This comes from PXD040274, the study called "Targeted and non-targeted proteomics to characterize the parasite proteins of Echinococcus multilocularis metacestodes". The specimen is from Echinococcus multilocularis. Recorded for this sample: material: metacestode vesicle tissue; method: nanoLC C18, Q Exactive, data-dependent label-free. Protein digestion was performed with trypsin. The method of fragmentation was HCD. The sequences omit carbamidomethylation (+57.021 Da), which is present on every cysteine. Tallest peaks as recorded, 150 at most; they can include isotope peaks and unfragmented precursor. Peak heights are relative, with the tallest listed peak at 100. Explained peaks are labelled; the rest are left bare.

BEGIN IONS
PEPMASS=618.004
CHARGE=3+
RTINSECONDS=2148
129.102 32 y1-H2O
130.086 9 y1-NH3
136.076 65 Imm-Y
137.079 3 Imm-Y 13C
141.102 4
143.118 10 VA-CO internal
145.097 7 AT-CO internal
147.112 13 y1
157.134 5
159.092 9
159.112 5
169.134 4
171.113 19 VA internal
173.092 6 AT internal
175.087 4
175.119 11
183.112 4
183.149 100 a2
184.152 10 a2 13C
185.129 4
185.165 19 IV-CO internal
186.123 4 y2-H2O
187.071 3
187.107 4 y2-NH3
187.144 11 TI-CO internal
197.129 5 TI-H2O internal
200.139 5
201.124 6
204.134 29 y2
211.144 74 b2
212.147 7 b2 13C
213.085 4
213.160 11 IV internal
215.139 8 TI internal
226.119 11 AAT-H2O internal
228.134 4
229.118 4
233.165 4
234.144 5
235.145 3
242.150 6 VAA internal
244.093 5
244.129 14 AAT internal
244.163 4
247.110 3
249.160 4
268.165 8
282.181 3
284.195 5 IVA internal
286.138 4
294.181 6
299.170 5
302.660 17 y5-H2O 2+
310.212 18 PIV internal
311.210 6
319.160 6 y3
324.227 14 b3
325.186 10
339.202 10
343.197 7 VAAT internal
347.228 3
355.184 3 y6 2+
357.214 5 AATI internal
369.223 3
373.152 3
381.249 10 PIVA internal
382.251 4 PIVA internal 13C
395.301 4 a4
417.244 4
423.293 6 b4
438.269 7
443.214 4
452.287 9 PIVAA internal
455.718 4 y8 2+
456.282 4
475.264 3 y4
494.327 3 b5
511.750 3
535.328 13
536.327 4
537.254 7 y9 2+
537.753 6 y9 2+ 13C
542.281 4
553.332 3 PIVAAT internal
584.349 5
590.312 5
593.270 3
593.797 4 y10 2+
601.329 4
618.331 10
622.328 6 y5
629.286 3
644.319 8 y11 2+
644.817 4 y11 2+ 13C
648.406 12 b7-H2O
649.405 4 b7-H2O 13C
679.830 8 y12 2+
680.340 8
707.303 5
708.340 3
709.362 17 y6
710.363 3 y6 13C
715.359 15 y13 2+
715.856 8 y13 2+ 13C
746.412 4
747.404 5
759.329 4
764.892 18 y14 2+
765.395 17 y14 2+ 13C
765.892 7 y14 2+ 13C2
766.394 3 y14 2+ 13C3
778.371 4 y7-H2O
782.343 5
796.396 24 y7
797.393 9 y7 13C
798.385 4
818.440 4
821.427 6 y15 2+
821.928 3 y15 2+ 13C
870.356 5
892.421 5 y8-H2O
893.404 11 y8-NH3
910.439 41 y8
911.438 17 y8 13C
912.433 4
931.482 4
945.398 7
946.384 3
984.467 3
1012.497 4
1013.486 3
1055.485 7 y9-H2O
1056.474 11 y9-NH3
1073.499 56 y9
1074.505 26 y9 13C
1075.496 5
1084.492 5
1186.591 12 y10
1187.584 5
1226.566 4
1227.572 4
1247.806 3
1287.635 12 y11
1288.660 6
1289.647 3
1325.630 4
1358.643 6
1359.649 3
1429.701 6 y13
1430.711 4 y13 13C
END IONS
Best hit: LPIVAATIYNSSFRDGK (prob. 99%)
Modified residues: none
Molecular formula: C84H134N22O25
Monoisotopic mass: 1850.9890 Da
Backbone bonds with an ion: 15 of 16
Taxon: Echinococcus multilocularis
Observed mass: 1850.990 Da
Stretches of unproven order: L1-P2